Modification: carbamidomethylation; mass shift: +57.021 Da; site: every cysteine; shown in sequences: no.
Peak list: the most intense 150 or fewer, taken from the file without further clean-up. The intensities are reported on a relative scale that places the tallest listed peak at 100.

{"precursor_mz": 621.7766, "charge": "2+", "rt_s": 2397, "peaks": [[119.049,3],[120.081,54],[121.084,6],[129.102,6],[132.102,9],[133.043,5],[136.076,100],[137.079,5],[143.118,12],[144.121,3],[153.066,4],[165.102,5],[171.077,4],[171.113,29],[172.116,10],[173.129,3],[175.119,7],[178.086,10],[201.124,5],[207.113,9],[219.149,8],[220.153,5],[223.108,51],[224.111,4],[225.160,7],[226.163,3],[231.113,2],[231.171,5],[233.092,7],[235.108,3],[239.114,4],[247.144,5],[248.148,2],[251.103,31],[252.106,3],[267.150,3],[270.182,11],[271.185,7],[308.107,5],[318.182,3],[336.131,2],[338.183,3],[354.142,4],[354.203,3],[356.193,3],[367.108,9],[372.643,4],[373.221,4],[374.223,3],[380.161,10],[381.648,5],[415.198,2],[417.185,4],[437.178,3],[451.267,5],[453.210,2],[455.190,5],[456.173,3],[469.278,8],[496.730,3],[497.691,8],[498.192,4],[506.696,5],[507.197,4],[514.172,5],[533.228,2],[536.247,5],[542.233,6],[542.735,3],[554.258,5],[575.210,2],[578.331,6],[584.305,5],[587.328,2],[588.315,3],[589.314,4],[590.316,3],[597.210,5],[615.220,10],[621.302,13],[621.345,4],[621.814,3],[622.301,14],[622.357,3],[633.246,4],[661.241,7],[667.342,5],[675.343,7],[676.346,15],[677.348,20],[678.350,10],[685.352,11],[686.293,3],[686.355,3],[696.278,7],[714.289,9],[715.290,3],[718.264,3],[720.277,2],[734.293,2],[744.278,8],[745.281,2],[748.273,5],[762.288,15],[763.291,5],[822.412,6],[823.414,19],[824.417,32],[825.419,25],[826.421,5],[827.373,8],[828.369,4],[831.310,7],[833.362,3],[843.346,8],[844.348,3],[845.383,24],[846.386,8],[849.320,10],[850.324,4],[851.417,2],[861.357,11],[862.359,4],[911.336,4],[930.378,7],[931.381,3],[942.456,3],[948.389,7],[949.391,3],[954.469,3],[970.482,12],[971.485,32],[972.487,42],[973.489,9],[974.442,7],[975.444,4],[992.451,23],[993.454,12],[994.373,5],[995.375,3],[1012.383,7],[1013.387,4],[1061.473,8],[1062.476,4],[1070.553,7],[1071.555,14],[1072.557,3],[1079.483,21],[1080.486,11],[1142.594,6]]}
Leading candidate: YSFCTDHTVL
Match confidence: 0.99
Runners-up: none found
Modified residues: only the fixed ones
Molecular formula: C55H79N13O18S
Monoisotopic mass: 1241.5387 Da
Mass error: -0.0 ppm
Matched intensity: 45%
Bonds covered: 9 of 9
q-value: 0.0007
From protein: Fibronectin (FN1, P02751)
Residues: 398-407
Precursor neutral mass: 1241.539 Da
Stretches of unproven order: none
What each peak is:
| m/z | ion |
|---|---|
| 120.081 | immonium F |
| 121.084 | immonium F 13C |
| 132.102 | y1 |
| 133.043 | immonium C(cam) |
| 136.076 | immonium Y |
| 137.079 | immonium Y 13C |
| 173.129 | internal-TV-CO |
| 201.124 | internal-TV |
| 207.113 | internal-SF-CO |
| 223.108 | a2 |
| 224.111 | a2 13C |
| 231.171 | y2 |
| 233.092 | b2-H2O |
| 235.108 | internal-SF |
| 239.114 | internal-HT |
| 251.103 | b2 |
| 252.106 | b2 13C |
| 308.107 | internal-FC |
| 336.131 | internal-TDH-H2O |
| 338.183 | internal-HTV |
| 354.142 | internal-TDH |
| 380.161 | b3-H2O |
| 451.267 | y4-H2O |
| 453.210 | internal-DHTV |
| 455.190 | internal-TDHT |
| 456.173 | b7++ |
| 469.278 | y4 |
| 496.730 | y8++ |
| 497.691 | b8-H2O++ |
| 498.192 | b8-H2O++ 13C |
| 506.696 | b8++ |
| 507.197 | b8++ 13C |
| 514.172 | internal-CTDH |
| 584.305 | y5 |
| 667.342 | y6-H2O |
| 685.352 | y6 |
| 686.355 | y6 13C |
| 827.373 | y7-H2O |
| 828.369 | y7-H2O 13C |
| 845.383 | y7 |
| 846.386 | y7 13C |
| 911.336 | b7 |
| 974.442 | y8-H2O |
| 975.444 | y8-H2O 13C |
| 992.451 | y8 |
| 993.454 | y8 13C |
| 994.373 | b8-H2O |
| 995.375 | b8-H2O 13C |
| 1012.383 | b8 |
| 1013.387 | b8 13C |
| 1061.473 | y9-H2O |
| 1062.476 | y9-H2O 13C |
| 1079.483 | y9 |
| 1080.486 | y9 13C |

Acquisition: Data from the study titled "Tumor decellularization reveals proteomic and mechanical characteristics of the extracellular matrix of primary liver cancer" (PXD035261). Source organism: Homo sapiens. The study characterizes the extracellular matrix of primary liver cancers (hepatocellular carcinoma and cholangiocarcinoma) by decellularizing tumor and adjacent liver tissue and profiling the matrix proteome, alongside mechanical testing. Tumor and adjacent non-tumor matrix scaffolds from patients were analyzed by label-free proteomics, some with repeat injections. Protease used: trypsin. The mass spectrometer used was Orbitrap Fusion Lumos, with HCD as the fragmentation method.